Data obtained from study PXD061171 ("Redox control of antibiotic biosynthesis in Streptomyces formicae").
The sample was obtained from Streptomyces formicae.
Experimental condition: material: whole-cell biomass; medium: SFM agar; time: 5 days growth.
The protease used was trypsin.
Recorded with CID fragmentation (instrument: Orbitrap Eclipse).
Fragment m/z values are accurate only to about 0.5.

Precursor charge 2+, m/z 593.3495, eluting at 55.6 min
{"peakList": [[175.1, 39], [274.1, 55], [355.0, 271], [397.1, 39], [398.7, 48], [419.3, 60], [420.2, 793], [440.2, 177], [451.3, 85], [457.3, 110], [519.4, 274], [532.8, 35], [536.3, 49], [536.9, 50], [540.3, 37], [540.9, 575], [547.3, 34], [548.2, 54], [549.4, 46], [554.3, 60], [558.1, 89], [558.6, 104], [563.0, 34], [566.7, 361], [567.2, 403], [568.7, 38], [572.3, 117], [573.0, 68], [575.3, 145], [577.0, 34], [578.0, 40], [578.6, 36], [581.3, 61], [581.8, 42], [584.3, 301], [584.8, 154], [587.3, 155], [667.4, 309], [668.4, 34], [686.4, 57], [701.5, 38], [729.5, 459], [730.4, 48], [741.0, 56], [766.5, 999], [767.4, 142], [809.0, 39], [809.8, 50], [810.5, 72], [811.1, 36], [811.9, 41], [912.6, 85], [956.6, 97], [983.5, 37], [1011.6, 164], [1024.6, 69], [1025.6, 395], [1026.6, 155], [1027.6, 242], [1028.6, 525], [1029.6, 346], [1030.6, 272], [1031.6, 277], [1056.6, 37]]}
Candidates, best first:
1) (tmtpro)-DVPLPGQR (prob. 85%)
2) something unlisted (prob. 15%)
Modified residues: a TMTpro tag on the N-terminus
Theoretical neutral mass: 1184.6838 Da
Precursor error: +0.5 ppm
Bond coverage: 4 of 7
From protein: Putative DeoR-family transcriptional regulator (KY5_5053, A0A291QED3)
Position in protein: 270-277
Precursor neutral mass: 1184.684 Da
Order not fixed by the main ion series: P3-L4, P5-Q7
Assigned peaks: 175.1 y1 | 457.3 y4 | 667.4 y6 | 766.5 y7 | 420.2 b1 | 519.4 b2 | 729.5 b4 | 1011.6 b7 | 440.2 y4-NH3 | 701.5 a4 | 584.3 precursor-H2O^2 | 668.4 y6+i | 730.4 b4+i | 767.4 y7+i